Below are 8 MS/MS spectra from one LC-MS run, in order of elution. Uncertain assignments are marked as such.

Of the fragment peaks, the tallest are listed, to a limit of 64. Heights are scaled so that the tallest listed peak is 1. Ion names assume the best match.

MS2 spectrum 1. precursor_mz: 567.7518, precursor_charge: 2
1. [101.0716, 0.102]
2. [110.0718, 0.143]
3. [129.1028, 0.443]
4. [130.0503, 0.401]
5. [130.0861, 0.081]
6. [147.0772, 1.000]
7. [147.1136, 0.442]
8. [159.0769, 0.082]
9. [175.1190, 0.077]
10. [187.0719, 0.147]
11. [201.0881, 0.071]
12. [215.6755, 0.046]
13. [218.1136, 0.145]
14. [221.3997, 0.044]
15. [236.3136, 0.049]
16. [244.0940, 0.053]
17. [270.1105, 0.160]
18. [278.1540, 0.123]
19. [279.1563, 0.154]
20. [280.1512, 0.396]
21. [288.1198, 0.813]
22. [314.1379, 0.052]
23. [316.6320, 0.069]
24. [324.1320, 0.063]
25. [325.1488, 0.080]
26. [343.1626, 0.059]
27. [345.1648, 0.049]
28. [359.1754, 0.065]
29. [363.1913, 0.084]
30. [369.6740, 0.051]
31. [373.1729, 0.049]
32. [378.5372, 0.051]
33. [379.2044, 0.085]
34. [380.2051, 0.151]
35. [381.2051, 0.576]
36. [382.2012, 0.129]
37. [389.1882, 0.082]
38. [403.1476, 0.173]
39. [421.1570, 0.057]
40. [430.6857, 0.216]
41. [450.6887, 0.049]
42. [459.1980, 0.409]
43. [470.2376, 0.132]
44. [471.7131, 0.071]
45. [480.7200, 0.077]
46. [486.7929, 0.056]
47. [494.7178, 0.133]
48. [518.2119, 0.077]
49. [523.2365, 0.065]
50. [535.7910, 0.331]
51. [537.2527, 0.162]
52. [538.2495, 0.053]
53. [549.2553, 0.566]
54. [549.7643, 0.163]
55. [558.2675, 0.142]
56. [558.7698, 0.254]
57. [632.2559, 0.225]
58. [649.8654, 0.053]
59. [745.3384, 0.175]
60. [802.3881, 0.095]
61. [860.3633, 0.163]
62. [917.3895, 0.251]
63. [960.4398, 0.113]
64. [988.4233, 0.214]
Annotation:
147.0772 y1 +Q
218.1136 y2 +A
187.0719 b2 +DA
324.1320 b3 +H
518.2119 b5 +GH
632.2559 b6 +N
316.6320 b6^2+
745.3384 b7 +L
373.1729 b7^2+
860.3633 b8 +D
430.6857 b8^2+
917.3895 b9 +G
459.1980 b9^2+
988.4233 b10 +A
494.7178 b10^2+
130.0503 y1-17
201.0881 y2-17
450.6887 b9-17^2+
159.0769 a2
244.0940 int. DGA
343.1626 int. NLD
101.0716 Imm-Q
110.0718 Imm-H
Match: DAHGHNLDGAQ
Certainty: near certain

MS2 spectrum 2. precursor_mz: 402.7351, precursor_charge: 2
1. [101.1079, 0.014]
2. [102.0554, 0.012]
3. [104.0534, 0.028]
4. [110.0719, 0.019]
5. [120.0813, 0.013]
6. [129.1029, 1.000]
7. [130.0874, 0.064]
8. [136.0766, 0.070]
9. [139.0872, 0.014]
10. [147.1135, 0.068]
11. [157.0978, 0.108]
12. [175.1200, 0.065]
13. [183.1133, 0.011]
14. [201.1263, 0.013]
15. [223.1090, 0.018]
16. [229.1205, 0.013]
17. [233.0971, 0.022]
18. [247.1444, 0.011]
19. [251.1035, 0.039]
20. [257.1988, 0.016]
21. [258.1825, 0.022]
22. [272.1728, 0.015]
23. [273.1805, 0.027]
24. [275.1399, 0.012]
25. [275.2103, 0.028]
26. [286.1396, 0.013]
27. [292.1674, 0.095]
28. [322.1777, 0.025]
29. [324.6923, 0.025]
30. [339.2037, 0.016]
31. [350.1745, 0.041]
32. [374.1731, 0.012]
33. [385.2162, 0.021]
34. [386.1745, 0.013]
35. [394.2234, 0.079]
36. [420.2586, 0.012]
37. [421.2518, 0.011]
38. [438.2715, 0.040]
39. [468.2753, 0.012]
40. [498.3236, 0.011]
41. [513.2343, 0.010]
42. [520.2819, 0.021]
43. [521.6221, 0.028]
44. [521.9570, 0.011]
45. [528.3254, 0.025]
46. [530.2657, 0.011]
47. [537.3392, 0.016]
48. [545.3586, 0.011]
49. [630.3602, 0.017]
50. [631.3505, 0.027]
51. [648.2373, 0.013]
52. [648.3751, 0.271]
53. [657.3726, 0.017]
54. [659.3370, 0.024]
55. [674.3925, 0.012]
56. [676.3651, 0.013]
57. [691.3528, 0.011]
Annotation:
147.1135 y1 +K
275.2103 y2 +K
438.2715 y3 +Y
537.3392 y4 +V
648.3751 y5 +E(-18.01)
324.6923 y5^2+
157.0978 b2 +GV
530.2657 b5 +E(-18.01)VY
130.0874 y1-17
257.1988 y2-18
258.1825 y2-17
421.2518 y3-17
630.3602 y5-18
631.3505 y5-17
139.0872 b2-18
129.1029 a2
394.2234 p-17^2+
292.1674 int. YK
374.1731 int. E(-18.01)VY
101.1079 Imm-K
136.0766 Imm-Y
Match: GVE(-18.01)VYKK
Certainty: very likely

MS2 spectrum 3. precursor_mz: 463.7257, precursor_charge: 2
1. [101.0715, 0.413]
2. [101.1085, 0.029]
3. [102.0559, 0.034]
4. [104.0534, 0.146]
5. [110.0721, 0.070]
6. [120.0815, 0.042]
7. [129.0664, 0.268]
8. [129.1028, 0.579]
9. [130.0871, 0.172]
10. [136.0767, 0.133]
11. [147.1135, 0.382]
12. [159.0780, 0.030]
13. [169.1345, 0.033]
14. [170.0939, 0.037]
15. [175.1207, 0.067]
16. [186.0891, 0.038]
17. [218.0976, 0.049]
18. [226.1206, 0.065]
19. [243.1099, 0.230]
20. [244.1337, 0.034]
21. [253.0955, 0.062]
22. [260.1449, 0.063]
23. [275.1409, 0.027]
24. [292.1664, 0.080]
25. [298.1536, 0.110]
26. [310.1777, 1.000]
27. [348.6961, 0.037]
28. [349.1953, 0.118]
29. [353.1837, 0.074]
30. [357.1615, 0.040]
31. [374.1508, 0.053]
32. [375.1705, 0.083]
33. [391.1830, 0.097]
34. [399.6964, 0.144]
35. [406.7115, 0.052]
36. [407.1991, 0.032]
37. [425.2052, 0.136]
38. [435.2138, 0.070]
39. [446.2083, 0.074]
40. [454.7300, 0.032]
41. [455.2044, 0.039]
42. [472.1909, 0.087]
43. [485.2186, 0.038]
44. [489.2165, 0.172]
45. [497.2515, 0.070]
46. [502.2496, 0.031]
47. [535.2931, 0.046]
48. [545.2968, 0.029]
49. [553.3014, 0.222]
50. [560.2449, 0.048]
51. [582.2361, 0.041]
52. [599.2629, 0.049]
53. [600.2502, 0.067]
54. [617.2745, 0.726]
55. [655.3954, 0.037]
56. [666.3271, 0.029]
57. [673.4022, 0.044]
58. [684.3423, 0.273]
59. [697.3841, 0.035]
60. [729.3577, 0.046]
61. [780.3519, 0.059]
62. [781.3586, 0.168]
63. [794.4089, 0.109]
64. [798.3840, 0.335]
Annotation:
147.1135 y1 +K
310.1777 y2 +Y
425.2052 y3 +D
553.3014 y4 +K
684.3423 y5 +M
798.3840 y6 +N
399.6964 y6^2+
435.2138 y7^2+ +A
129.0664 b2 +GA
243.1099 b3 +N
374.1508 b4 +M
502.2496 b5 +K
617.2745 b6 +D
129.1028 y1-18
130.0871 y1-17
292.1664 y2-18
407.1991 y3-18
535.2931 y4-18
666.3271 y5-18
781.3586 y6-17
391.1830 y6-17^2+
485.2186 b5-17
599.2629 b6-18
600.2502 b6-17
101.0715 a2
186.0891 int. AN
260.1449 int. MK
375.1705 int. MKD
489.2165 int. NMKD
101.1085 Imm-K
104.0534 Imm-M
136.0767 Imm-Y
Match: GANMKDYK
Certainty: near certain

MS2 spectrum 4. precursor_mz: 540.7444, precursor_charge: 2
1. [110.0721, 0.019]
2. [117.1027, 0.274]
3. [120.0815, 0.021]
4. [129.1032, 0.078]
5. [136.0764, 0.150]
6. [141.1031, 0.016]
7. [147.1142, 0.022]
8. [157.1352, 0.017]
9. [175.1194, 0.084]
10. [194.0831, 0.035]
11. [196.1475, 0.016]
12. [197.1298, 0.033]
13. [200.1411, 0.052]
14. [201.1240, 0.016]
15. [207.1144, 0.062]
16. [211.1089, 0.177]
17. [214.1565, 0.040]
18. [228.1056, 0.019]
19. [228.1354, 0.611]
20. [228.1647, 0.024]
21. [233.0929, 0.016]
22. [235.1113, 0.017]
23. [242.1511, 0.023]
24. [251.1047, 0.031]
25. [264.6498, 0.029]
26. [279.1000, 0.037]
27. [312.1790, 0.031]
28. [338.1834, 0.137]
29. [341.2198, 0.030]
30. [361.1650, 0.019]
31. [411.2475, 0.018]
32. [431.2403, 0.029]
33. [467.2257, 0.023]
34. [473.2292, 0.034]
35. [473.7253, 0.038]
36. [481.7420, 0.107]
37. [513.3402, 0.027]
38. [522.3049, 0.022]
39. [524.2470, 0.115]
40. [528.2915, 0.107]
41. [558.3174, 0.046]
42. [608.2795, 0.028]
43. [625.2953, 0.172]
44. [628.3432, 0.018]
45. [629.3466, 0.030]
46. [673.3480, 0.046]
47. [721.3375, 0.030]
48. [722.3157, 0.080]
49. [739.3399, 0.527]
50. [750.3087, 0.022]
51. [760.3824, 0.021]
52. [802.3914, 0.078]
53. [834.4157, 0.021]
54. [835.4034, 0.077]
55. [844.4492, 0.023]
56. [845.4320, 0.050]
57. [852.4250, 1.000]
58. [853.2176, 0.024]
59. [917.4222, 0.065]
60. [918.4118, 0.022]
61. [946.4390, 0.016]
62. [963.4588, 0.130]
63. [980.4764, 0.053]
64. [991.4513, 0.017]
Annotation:
175.1194 y1 +R
312.1790 y2 +H
411.2475 y3 +V
558.3174 y4 +F
673.3480 y5 +D
802.3914 y6 +E
917.4222 y7 +D
279.1000 b2 +YD
251.1047 a2
110.0721 Imm-H
120.0815 Imm-F
136.0764 Imm-Y
Match: YDEDFVHR
Certainty: very likely

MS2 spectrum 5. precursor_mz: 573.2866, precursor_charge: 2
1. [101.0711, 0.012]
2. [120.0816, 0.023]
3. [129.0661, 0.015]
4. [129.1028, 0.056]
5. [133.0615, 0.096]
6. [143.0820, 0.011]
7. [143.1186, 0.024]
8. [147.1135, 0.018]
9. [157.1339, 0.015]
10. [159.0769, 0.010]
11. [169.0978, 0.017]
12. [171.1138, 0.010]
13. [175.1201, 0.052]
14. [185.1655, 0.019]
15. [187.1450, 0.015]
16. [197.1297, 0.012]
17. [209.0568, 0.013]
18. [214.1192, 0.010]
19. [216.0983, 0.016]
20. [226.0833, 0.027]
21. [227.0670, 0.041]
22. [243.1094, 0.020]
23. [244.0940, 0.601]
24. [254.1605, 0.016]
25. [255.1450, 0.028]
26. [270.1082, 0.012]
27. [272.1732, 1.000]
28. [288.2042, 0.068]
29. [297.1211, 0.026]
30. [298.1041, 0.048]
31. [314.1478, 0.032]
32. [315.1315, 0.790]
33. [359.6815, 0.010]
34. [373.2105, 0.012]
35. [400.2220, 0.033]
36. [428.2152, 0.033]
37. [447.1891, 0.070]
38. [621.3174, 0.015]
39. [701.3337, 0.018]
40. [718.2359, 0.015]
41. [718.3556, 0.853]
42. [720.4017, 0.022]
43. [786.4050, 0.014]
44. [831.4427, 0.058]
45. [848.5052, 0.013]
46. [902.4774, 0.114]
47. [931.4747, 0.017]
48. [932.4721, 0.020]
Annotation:
175.1201 y1 +R
272.1732 y2 +P
718.3556 y6
359.6815 y6^2+
831.4427 y7 +I
902.4774 y8 +A
244.0940 b2 +N(+0.98)Q
315.1315 b3 +A
428.2152 b4 +I
254.1605 y2-18
255.1450 y2-17
701.3337 y6-17
226.0833 b2-18
227.0670 b2-17
297.1211 b3-18
298.1041 b3-17
216.0983 a2
400.2220 a4
169.0978 int. PA
447.1891 int. PAYD
101.0711 Imm-Q
Match: N(+0.98)QAIPAYDPR
Certainty: likely
Other candidates: NQ(+0.98)AIPAYDPR (long shot)
The fragments leave the site open.

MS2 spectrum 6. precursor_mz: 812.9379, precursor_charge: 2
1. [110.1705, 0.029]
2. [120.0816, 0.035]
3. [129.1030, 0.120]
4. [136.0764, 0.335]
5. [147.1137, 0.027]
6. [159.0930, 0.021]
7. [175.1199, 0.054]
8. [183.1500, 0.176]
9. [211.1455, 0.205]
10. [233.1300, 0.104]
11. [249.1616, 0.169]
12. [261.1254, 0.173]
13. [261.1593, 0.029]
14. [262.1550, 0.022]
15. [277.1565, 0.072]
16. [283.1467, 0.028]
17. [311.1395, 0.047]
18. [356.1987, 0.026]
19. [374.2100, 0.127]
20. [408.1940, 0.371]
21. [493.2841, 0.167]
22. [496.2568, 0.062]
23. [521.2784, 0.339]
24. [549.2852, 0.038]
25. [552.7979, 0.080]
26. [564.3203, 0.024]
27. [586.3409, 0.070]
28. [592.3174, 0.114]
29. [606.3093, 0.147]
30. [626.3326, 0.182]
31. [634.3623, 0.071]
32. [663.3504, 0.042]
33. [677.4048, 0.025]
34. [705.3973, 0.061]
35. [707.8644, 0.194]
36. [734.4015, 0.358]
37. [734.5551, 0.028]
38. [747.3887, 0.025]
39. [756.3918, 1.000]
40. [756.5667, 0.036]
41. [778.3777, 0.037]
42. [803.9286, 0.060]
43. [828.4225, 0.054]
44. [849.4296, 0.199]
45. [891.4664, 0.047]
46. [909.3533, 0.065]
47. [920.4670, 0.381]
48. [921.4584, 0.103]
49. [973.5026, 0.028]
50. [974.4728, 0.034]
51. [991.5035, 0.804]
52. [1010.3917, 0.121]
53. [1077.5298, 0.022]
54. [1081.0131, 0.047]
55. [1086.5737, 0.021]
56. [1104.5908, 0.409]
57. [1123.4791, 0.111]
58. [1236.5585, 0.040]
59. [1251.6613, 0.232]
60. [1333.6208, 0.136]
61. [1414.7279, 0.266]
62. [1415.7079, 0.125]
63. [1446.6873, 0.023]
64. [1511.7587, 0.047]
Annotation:
175.1199 y1 +R
262.1550 y2 +S
549.2852 y5 +GMV
606.3093 y6 +G
734.4015 y7 +K
849.4296 y8 +D
920.4670 y9 +A
991.5035 y10 +A
496.2568 y10^2+
1104.5908 y11 +I
552.7979 y11^2+
1251.6613 y12 +F
626.3326 y12^2+
1414.7279 y13 +Y
707.8644 y13^2+
756.3918 y14^2+ +P
211.1455 b2 +IP
374.2100 b3 +Y
521.2784 b4 +F
634.3623 b5 +I
705.3973 b6 +A
891.4664 b8 +AD
973.5026 y10-18
974.4728 y10-17
1086.5737 y11-18
747.3887 y14-18^2+
356.1987 b3-18
183.1500 a2
493.2841 a4
677.4048 a6
803.9286 p-18^2+
233.1300 int. PY-28
261.1254 int. PY
261.1593 int. FI
283.1467 int. YF-28
311.1395 int. YF
408.1940 int. PYF
592.3174 int. PYFIA
663.3504 int. PYFIAA
120.0816 Imm-F
136.0764 Imm-Y
Match: IPYFIAADKGGMVSR
Certainty: near certain

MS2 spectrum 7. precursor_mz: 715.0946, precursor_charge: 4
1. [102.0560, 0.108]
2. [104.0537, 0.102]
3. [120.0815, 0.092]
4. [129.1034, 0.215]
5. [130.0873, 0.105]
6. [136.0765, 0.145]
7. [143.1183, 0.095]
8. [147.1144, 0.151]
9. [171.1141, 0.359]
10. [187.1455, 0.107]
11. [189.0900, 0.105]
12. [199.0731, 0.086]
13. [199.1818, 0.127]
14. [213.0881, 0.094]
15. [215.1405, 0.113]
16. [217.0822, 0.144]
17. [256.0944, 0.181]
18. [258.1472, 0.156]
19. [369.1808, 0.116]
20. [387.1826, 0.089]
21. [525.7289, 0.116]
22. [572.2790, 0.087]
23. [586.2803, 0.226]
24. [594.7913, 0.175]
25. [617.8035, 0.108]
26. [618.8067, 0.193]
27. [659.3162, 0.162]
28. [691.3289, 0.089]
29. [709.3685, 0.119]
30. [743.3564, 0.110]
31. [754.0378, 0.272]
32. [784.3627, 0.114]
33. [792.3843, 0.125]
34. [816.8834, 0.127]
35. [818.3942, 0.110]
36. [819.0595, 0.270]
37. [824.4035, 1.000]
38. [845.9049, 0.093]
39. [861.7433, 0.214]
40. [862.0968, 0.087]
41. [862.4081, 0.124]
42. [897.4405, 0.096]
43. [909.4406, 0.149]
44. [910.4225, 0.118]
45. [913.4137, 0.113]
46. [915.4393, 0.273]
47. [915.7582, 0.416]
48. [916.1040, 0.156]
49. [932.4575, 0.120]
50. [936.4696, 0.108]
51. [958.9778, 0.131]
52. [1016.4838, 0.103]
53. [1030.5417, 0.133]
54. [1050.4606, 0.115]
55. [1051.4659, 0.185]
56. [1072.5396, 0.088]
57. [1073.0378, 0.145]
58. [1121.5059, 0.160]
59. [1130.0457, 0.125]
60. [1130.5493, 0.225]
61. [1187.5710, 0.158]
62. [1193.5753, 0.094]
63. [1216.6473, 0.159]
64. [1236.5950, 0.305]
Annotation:
147.1144 y1 +K
784.3627 y6
913.4137 y7 +E
1050.4606 y8 +H
525.7289 y8^2+
1121.5059 y9 +A
617.8035 y10^2+ +L
743.3564 y12^2+ +NH
816.8834 y13^2+ +F
1072.5396 y18^2+
1130.0457 y19^2+ +N(+0.98)
1187.5710 y20^2+ +D
824.4035 y21^3+ +P
915.4393 y24^3+ +GSE
171.1141 b2 +IG
258.1472 b3 +S
387.1826 b4 +E
129.1034 y1-18
130.0873 y1-17
369.1808 b4-18
143.1183 a2
102.0560 Imm-E
104.0537 Imm-M
120.0815 Imm-F
136.0765 Imm-Y
1073.0378 y18^2+ 13C
1130.5493 y19^2+ 13C
Match: IGSEPDN(+0.98)GVNKLFNHLAHEVDEYMK
Certainty: likely
Other candidates: IGSEPDNGVN(+0.98)KLFNHLAHEVDEYMK (long shot)
The fragments leave the site open.

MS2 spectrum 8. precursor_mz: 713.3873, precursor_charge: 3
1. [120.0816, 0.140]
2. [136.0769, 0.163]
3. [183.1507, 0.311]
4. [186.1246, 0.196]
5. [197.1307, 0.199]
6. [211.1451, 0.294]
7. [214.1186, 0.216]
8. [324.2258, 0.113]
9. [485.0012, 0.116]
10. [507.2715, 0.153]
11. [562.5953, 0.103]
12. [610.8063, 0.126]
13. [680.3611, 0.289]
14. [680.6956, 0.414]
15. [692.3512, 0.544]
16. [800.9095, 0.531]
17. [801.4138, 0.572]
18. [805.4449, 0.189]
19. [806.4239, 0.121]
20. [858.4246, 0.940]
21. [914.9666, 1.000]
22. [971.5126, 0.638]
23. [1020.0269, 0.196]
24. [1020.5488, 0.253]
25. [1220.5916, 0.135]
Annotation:
507.2715 y5
692.3512 y7 +GQ
805.4449 y8 +L
800.9095 y15^2+
858.4246 y16^2+ +D
914.9666 y17^2+ +L
971.5126 y18^2+ +L
1020.0269 y19^2+ +P
680.3611 y19^3+
197.1307 b2 +VP
183.1507 int. PL-28
211.1451 int. PL
120.0816 Imm-F
136.0769 Imm-Y
680.6956 y19^3+ 13C
801.4138 y15^2+ 13C
Match: VPLLDGTLPYEILGQFGAGR with a sodium ion in place of a proton (+21.982 Da) (unlocalised)
Certainty: toss-up

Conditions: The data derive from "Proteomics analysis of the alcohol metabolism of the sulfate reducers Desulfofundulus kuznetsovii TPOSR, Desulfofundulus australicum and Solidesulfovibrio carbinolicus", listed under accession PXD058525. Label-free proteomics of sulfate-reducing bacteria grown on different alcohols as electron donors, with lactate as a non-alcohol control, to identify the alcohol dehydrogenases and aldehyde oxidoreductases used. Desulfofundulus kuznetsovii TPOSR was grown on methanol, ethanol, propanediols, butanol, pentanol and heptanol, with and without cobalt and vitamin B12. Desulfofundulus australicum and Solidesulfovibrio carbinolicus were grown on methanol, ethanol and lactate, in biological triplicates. Sample conditions: material: cells; genotype: wild type; treatment: electron donor: methanol; dose: 20 mM; medium: sulfate basal medium with cobalt and vitamin B12; time: mid-exponential phase. enzyme=trypsin. Which instrument and fragmentation? Orbitrap Exploris 480 and HCD.